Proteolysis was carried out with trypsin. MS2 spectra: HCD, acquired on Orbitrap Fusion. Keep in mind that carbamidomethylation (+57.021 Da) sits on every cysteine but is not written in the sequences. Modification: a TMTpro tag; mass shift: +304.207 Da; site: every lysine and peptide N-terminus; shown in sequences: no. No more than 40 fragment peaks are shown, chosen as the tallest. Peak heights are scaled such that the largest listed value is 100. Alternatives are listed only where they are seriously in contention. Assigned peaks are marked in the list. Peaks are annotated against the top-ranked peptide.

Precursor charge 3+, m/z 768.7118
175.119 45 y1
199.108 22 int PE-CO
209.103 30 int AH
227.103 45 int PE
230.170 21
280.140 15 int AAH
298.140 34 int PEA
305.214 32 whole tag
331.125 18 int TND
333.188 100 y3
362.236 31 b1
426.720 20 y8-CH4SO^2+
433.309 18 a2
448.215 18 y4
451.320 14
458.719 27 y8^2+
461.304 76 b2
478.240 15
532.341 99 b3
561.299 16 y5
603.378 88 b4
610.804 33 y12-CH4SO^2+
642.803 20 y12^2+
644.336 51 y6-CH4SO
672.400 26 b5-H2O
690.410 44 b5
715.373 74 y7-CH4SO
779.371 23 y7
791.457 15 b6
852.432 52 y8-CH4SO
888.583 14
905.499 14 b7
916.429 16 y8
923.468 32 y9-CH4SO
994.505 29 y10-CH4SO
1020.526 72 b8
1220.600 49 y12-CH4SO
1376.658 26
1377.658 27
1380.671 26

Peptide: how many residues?
Peptide length = 20 residues.

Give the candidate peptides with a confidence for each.
GVAASTNDPEAAHAM[Oxidation]LDSAR
Confidence: very high, 99%
Next best: none found

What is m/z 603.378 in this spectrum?
The peak at m/z 603.378 is assigned to b4, which represents the first 4 residues (GVAA), charge 1+.

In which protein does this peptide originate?
Talin 2 (Tln2, D3ZA84), residues 1141 to 1160 (not unique: other genes encoding it, 1).